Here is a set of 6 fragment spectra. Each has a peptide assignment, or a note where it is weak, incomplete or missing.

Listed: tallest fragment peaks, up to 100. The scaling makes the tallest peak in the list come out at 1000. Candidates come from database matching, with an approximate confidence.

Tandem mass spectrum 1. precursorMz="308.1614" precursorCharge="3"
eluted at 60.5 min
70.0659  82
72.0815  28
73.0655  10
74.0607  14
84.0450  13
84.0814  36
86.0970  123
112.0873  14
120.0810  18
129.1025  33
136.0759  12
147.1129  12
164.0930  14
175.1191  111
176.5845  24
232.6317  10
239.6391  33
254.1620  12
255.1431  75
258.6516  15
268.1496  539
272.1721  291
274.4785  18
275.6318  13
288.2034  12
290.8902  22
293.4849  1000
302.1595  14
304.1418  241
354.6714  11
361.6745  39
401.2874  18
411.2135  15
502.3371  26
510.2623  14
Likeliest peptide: TLLVADPR, carrying a calcium ion in place of two protons (+37.947 Da) at an undetermined site, probability 0.90
Peaks accounted for: 272.1721: y2 | 86.0970: immonium L/I | 175.1191: y1 | 70.0659: immonium P | 255.1431: y2-NH3 | 72.0815: immonium V | 274.4785: y7^3 | 411.2135: y7^2 | 74.0607: a1 | 302.1595: parent-H2O^3 | 112.0873: immonium R-NH3 | 254.1620: y2-H2O | 354.6714: y6^2

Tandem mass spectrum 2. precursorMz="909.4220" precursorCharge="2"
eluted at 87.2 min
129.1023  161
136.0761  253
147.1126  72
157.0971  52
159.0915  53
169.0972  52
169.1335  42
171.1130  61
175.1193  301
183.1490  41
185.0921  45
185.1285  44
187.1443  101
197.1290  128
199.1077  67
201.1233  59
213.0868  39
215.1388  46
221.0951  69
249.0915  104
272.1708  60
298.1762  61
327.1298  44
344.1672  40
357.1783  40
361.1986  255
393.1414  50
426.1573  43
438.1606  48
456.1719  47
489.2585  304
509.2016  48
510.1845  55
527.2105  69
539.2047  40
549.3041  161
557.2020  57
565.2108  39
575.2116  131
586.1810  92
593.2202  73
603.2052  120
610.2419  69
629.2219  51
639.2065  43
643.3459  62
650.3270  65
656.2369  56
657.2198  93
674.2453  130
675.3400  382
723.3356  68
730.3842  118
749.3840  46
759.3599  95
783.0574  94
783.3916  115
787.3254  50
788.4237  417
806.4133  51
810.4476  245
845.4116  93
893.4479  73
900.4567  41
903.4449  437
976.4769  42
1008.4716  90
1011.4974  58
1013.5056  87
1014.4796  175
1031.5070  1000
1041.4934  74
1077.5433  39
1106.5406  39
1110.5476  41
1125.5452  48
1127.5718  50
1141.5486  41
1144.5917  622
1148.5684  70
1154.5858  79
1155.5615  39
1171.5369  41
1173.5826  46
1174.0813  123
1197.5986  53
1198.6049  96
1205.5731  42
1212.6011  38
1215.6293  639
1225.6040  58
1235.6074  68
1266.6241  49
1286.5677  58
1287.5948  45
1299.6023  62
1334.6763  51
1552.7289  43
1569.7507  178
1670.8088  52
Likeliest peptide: M[+15.9949]TD[-18.0106]QEAIQDLWQWR, probability 0.60 or M[+15.9949]TDQE[-18.0106]AIQDLWQWR, probability 0.25
The site of the modification is ambiguous.
Peaks accounted for for the first candidate: 1031.5070: y7 | 1215.6293: y9 | 1144.5917: y8 | 903.4449: y6 | 788.4237: y5 | 675.3400: y4 | 489.2585: y3 | 175.1193: y1 | 361.1986: y2 | 1569.7507: y12 | 1014.4796: y7-NH3 | 575.2116: a5 | 674.2453: b6 | 603.2052: b5 | 249.0915: b2 | 1198.6049: y9-NH3 | 657.2198: b6-NH3 | 586.1810: b5-NH3 | 1013.5056: y7-H2O | 221.0951: a2 | 723.3356: b7-CH4SO | 656.2369: b6-H2O | 159.0915: immonium W | 1670.8088: y13 | 1127.5718: y8-NH3 | 787.3254: b7 | 456.1719: int(TD[-18.0106]QE) | 185.0921: b2-CH4SO | 185.1285: int(AI) | 327.1298: int(TD[-18.0106]Q) | 1552.7289: y12-NH3 | 357.1783: int(IQD) | 344.1672: y2-NH3

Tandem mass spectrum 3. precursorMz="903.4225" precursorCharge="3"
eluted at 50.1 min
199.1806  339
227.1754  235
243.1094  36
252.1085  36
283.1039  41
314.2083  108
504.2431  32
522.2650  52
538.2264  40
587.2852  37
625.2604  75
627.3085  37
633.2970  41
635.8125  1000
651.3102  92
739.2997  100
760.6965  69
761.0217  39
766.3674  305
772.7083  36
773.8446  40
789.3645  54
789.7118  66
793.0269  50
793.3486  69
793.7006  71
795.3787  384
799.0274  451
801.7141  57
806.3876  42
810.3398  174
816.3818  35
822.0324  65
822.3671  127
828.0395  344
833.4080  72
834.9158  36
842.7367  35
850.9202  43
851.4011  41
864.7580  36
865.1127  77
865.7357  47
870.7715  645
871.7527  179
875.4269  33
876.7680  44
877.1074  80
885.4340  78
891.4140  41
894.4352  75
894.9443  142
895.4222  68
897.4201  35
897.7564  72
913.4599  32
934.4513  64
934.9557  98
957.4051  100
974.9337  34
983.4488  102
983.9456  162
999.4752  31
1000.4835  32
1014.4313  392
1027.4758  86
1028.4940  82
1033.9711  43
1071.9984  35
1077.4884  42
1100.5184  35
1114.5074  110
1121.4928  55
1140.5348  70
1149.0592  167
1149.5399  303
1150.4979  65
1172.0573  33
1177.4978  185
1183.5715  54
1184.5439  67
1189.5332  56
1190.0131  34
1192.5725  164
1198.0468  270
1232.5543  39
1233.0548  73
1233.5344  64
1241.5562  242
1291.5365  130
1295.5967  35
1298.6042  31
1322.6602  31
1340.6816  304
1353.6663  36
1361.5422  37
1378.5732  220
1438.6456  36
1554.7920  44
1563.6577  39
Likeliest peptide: IISPGSSTPSSTRS[+79.9663]PPPGRDESYPR, probability 0.80 or IISPGSSTPSS[+79.9663]TRSPPPGRDESYPR, probability 0.10
The site of the modification is ambiguous.
Peaks accounted for for the first candidate: 635.8125: y11^2 | 870.7715: parent-H3PO4^3 | 799.0274: y22^3 | 828.0395: y23^3 | 199.1806: a2 | 1340.6816: b14-H3PO4 | 1198.0468: y22^2 | 1241.5562: y23^2 | 227.1754: b2 | 1149.0592: y22-H3PO4^2 | 1192.5725: y23-H3PO4^2 | 983.9456: y17^2 iso1 | 314.2083: b3 | 983.4488: y17^2 | 934.9557: y17-H3PO4^2 iso1 | 651.3102: y5 | 1028.4940: y19-H3PO4^2 | 1233.0548: y23-NH3^2 | 897.7564: parent-NH3^3 | 934.4513: y17-H3PO4^2 | 1189.5332: y22-NH3^2 | 522.2650: y4 | 865.7357: y24^3 | 1033.9711: y18^2 | 1077.4884: y19^2 | 891.4140: y15^2 | 633.2970: y5-H2O | 1232.5543: y23-H2O^2 | 587.2852: y10^2 | 627.3085: y11-NH3^2 | 1438.6456: b14 | 897.4201: parent-H2O^3 | 1100.5184: y21-H3PO4^2 | 1071.9984: y20-H3PO4^2 | 974.9337: y17-NH3^2

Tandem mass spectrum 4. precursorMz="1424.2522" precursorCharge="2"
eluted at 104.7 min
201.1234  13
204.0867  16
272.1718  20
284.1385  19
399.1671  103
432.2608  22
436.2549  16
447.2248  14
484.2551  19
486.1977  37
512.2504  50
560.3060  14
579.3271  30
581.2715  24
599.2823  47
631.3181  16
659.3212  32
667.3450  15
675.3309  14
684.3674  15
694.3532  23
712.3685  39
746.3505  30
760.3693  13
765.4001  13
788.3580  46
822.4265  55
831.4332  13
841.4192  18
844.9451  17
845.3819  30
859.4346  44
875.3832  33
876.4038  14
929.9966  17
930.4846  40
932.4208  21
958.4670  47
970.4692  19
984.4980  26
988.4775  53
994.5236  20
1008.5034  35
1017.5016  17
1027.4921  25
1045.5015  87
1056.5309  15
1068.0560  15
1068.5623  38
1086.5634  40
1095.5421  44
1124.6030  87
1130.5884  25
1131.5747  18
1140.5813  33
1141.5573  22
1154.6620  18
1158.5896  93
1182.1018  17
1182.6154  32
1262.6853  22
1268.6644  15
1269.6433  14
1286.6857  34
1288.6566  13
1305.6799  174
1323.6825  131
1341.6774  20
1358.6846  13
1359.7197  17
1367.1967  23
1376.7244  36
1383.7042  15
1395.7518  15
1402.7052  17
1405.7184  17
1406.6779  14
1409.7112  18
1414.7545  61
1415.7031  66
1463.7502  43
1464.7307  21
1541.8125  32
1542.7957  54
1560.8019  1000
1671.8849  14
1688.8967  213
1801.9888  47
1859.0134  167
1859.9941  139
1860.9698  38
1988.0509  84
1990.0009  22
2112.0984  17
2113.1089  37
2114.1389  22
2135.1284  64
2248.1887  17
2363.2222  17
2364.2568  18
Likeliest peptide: ISPWDLFEGLKPSAPLSWGWFGTVR isolated at M+1, probability 0.99
Peaks accounted for: 1560.8019: y14 | 1688.8967: y15 | 1305.6799: y11 | 1859.0134: y17 | 1323.6825: y23^2 | 399.1671: int(PWD) | 1158.5896: b10 | 1045.5015: b9 | 1124.6030: y20^2 | 1988.0509: y18 | 2135.1284: y19 | 1414.7545: parent-H2O^2 | 822.4265: y7 | 1542.7957: y14-H2O | 988.4775: b8 | 512.2504: int(PWDL) | 599.2823: b5 | 1801.9888: y16 | 788.3580: int(PWDLFE) | 1095.5421: y9 | 859.4346: b7 | 1463.7502: y13 | 712.3685: b6 | 1068.5623: y19^2 iso1 | 486.1977: int(SPWD) | 1376.7244: y12 | 1008.5034: y8 | 1286.6857: b11 | 1140.5813: b10-H2O | 659.3212: int(PWDLF) | 1541.8125: b14 | 579.3271: y5 | 1027.4921: b9-H2O | 1130.5884: a10 | 581.2715: b5-H2O | 694.3532: b6-H2O | 1367.1967: y24^2 | 432.2608: y4 | 994.5236: y18^2 | 284.1385: int(PW) | 484.2551: b4 | 970.4692: b8-H2O | 841.4192: b7-H2O | 1017.5016: a9 | 1182.1018: y21^2 | 844.9451: y15^2 | 2248.1887: y20 | 2363.2222: y21 | 929.9966: y17^2 | 1268.6644: b11-H2O | 1068.0560: y19^2 | 1269.6433: b11-NH3 | 1671.8849: y15-NH3 | 447.2248: int(LFEG) | 765.4001: y6 | 1288.6566: y11-NH3 | 1358.6846: y12-H2O | 201.1234: b2

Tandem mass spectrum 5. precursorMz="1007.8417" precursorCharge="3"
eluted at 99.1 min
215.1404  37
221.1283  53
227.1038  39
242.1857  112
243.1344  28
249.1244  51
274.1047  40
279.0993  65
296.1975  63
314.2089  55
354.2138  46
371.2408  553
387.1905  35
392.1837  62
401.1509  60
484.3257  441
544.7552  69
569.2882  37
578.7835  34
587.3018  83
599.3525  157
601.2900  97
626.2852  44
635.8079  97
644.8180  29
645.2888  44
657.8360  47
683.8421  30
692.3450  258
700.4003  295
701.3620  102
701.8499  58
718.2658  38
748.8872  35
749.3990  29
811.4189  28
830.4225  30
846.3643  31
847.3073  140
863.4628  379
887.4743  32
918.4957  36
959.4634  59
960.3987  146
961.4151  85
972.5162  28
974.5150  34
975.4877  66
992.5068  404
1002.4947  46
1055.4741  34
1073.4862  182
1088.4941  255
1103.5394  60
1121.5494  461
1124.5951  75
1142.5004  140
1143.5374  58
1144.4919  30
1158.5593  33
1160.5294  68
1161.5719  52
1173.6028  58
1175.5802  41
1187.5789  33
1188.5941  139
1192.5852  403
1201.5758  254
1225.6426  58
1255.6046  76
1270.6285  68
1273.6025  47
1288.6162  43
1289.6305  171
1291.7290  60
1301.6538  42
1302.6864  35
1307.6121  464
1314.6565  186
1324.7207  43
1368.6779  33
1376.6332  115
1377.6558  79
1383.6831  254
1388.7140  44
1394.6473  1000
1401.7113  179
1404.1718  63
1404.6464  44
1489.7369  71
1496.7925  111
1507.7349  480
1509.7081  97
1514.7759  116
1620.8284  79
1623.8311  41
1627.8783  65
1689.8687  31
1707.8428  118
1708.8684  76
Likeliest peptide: LKPE[+14.0157]C[+57.0215]STEELLSILSDAEEYTDLPVR, probability 0.60 or LKPEC[+57.0215]STE[+14.0157]ELLSILSDAEEYTDLPVR, probability 0.15 or LK[+14.0157]PEC[+57.0215]STEELLSILSDAEEYTDLPVR, probability 0.05
The site of the modification is ambiguous.
Peaks accounted for for the first candidate: 1394.6473: y12 | 371.2408: y3 | 1507.7349: y13 | 1307.6121: y11 | 1121.5494: y9 | 484.3257: y4 | 992.5068: y8 | 1192.5852: y10 | 863.4628: y7 | 700.4003: y6 | 692.3450: b12-H2O^2 | 1088.4941: b9 | 1201.5758: b10 | 1383.6831: b12-H2O | 1314.6565: b11 | 1401.7113: b12 | 599.3525: y5 | 1707.8428: y15 | 1514.7759: b13 | 1376.6332: y12-H2O | 242.1857: b2 | 1496.7925: b13-H2O | 701.3620: b12^2 | 601.2900: b10^2 | 1620.8284: y14 | 1489.7369: y13-H2O | 544.7552: b9^2 | 1270.6285: y22^2 | 975.4877: y8-NH3 | 1627.8783: b14 | 296.1975: int(LLS-H2O) | 401.1509: int(PE[+14.0157]C[+57.0215]) | 1103.5394: y9-H2O | 959.4634: b8 | 314.2089: int(LLS) | 1161.5719: b20^2 | 657.8360: b11^2 | 354.2138: y3-NH3 | 1175.5802: y10-NH3 | 274.1047: int(SDA) | 215.1404: int(EL-CO) | 387.1905: int(LSDA) | 748.8872: b13-H2O^2 | 830.4225: b7 | 243.1344: int(EL)

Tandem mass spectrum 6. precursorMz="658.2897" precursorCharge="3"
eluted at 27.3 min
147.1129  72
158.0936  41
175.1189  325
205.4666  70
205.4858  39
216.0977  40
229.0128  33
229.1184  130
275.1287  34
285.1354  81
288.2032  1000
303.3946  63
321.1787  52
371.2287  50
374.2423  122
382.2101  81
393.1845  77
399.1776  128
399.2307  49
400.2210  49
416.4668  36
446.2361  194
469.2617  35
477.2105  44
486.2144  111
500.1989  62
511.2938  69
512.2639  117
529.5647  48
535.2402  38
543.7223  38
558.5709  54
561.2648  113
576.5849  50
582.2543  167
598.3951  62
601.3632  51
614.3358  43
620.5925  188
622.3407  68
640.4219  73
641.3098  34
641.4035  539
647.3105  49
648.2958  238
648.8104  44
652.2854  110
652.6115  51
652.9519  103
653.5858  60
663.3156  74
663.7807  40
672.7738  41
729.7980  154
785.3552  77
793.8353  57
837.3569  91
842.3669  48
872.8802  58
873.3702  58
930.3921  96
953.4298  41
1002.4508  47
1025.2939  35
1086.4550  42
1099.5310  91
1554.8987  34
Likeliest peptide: IDASKNEEDEGHSN[+0.9840]SSPR, probability 0.99
Peaks accounted for: 175.1189: y1 | 648.2958: y6 | 446.2361: y4 | 620.5925: y17^3 | 582.2543: y16^3 | 729.7980: y13^2 | 229.1184: b2 | 561.2648: y5 | 486.2144: y9^2 | 652.2854: parent-H2O^3 | 652.9519: parent-NH3^3 iso1 | 930.3921: y17^2 | 837.3569: y15^2 | 393.1845: y7^2 | 785.3552: y7 | 872.8802: y16^2 | 793.8353: y14^2 | 558.5709: y15^3 | 652.6115: parent-NH3^3 | 842.3669: y8 | 1002.4508: b9 | 477.2105: y9-H2O^2 | 1086.4550: y10 | 158.0936: y1-NH3 | 672.7738: y12^2 | 543.7223: y10^2

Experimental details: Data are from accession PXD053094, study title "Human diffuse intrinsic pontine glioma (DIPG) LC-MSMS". Organism: Homo sapiens. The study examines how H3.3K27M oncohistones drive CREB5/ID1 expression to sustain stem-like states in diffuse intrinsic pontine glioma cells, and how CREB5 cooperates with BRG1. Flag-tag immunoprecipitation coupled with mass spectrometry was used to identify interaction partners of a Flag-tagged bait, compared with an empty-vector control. Conditions of this sample: material: anti-Flag immunoprecipitate from whole-cell lysate; extract: Flag affinity pull-down, SDS-PAGE gel bands. Proteins were digested with trypsin. MS instrument: Q Exactive HF | fragmentation: HCD.